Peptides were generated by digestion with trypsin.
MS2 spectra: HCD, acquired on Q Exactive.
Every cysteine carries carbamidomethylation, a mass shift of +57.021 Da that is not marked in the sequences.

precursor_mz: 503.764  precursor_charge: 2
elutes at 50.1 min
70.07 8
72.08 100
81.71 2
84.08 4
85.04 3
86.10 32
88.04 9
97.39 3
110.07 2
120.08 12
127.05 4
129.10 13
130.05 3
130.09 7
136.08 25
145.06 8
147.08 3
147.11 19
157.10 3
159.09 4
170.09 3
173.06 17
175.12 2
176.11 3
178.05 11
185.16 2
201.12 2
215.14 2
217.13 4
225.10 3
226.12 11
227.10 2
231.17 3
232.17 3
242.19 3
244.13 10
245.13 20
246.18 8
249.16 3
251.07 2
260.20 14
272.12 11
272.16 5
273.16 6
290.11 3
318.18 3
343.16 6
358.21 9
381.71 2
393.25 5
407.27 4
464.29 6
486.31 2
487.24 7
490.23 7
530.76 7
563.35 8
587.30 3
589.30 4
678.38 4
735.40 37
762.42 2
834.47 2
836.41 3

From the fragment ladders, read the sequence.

Precursor m/z = 503.764, charge = 2+, neutral mass = 1005.513 Da.

We read the y series from the C-terminus, starting from water plus a proton (19.018):
y1 147.11: +128.09 = K
y2 246.18: +99.07 = V
y3 393.25: +147.07 = F
y4 464.29: +71.04 = A
y5 563.35: +99.06 = V
y6 678.38: +115.03 = D
y7 735.40: +57.02 = G
y8 834.47: +99.07 = V
Going from the last y ion to the whole peptide (MH+): 172.05 = perhaps D + G (order unknown)

b series, N-terminal end first, starting from the mass of a proton (1.007):
b2 173.06: +172.05 = perhaps D + G (order unknown)
b3 272.12: +99.06 = V

These singly charged ions give only part of the sequence: (172.05 Da)VGDVAFVK.

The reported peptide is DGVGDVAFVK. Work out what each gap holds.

172.05 = DG (calculated 172.048)
Total: 1005.513 Da calculated, 1005.513 Da from the precursor.

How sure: 99%
Assigned peaks:
- 147.11: y1
- 246.18: y2
- 393.25: y3
- 464.29: y4
- 563.35: y5
- 678.38: y6
- 735.40: y7
- 834.47: y8
- 173.06: b2
- 272.12: b3
- 129.10: y1-H2O
- 130.09: y1-NH3
- 88.04: a1
- 145.06: a2
- 244.13: a3
- 157.10: int GV
- 318.18: int VAF
- 343.16: int GDVA
- 72.08: immonium V
- 84.08: immonium K-NH3
- 120.08: immonium F